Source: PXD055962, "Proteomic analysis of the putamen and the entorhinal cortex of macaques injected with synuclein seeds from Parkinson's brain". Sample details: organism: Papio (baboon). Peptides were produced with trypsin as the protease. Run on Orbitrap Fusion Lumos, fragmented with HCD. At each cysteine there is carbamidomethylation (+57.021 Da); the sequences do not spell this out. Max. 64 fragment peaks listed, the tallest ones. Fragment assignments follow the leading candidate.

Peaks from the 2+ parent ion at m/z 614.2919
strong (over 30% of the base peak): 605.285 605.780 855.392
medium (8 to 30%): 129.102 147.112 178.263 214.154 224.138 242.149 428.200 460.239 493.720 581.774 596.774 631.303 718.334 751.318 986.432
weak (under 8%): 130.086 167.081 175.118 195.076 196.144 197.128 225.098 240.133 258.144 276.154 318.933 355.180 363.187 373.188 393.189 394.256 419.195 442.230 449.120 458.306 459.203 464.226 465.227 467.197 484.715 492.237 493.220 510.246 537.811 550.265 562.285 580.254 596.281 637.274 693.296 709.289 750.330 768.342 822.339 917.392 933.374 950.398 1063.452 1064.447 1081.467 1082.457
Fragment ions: y1 +K (147.112); y2 +E (276.154); y3 +S (363.187); y4 +P (460.239); y6 +GN (631.303); y7 +S (718.334); y8 +H (855.392); y8++ (428.200); y9 +M (986.432); y9++ (493.720); y10++ +L (550.265); b2 +QL (242.149); b3 +M (373.188); b4 +H (510.246); b7 +SGN (768.342); b10 +PSE (1081.467); y1-H2O (129.102); y1-NH3 (130.086); y2-H2O (258.144); y4-H2O (442.230); y8-H2O++ (419.195); y9-H2O++ (484.715); b2-H2O (224.138); b3-H2O (355.180); b4-H2O (492.237); b4-NH3 (493.220); b5-NH3 (580.254); b6-NH3 (637.274); b7-H2O (750.330); b7-NH3 (751.318); b10-H2O (1063.452); b10-NH3 (1064.447); a2 (214.154); precursor-H2O++ (605.285); precursor-NH3++ (605.780); int(HS) (225.098)
First choice: QLMHSGNPSEK (99%)
Formula: C50H82N16O18S
Precursor mass error: -1.7 ppm
Share of listed intensity explained: 76%
Backbone bonds with an ion: 9 of 10
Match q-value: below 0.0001
Source protein: Spectrin beta chain (SPTBN1, A0A2I3M122)
Measured neutral mass: 1226.569 Da
Probably co-isolated: EM(ox)QENDASMR (2+, m/z 613.74): y1 (175.118); y3 (393.189); y4 (464.226); y6 (693.296); y7 (822.339); y8 (950.398)